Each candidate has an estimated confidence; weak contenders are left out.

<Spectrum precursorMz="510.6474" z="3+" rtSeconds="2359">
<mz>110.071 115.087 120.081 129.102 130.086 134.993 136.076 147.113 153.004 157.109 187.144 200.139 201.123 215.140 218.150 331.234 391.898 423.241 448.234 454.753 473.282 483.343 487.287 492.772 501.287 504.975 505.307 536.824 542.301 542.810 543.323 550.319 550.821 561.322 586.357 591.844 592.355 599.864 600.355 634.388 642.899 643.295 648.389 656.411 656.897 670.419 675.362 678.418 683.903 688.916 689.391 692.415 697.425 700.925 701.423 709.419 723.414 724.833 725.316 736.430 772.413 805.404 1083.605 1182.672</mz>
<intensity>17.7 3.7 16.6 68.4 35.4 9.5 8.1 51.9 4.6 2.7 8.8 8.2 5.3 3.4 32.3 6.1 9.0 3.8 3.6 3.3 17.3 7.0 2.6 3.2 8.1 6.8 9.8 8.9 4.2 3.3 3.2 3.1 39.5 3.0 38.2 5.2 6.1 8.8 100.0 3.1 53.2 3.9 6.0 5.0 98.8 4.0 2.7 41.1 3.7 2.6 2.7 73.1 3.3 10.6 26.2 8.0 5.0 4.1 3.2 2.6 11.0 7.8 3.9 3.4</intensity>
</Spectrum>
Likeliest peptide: RYQLQRGVVVLAK
Confidence: 0.99
Modifications: none; Elemental formula: C69H120N22O17; Mass error: +0.1 ppm; Intensity explained: 60%; Observed mass: 1528.920 Da; Residues whose order the peaks leave open: R1-Q3, L4-R6, G7-V8
Assigned peaks: 147.11 y1, 218.15 y2, 331.23 y3, 448.23 b3, 423.24 b6^2, 501.29 b8^2, 550.82 b9^2, 600.36 b10^2, 656.90 b11^2, 692.42 b12^2, 129.10 y1-H2O, 130.09 y1-NH3, 200.14 y2-H2O, 201.12 y2-NH3, 492.77 b8-NH3^2, 1083.61 b9-NH3, 1182.67 b10-NH3, 591.84 b10-NH3^2, 648.39 b11-NH3^2, 683.90 b12-NH3^2, 504.98 prec-NH3^3, 136.08 immonium Y, 505.31 prec-NH3^3 M+1

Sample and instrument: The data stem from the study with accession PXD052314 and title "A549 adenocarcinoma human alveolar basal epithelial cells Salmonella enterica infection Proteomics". Species listed for the study: Escherichia coli and Homo sapiens. Conditions of this sample: strain: A549; material: cells. Enzyme: none (no digestion step). Which instrument and fragmentation? Orbitrap Exploris 480 and HCD.